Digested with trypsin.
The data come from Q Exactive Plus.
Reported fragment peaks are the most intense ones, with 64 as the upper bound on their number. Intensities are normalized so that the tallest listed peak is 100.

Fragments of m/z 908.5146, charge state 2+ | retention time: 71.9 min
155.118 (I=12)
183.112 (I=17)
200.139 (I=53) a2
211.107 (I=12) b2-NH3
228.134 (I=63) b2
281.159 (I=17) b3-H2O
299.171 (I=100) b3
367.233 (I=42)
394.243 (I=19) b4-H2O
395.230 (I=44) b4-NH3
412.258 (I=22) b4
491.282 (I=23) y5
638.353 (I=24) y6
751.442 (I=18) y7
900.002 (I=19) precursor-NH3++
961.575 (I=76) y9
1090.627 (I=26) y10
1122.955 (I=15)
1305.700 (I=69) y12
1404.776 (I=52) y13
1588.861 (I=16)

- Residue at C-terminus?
  The residue is lysine (K).

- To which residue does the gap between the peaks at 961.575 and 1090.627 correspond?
  Here the gap is 129.052, a match for glutamate (E) with its residue mass of 129.043.

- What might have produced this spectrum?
  QVAIVSQEPILFSGSIK (very strong, 99%)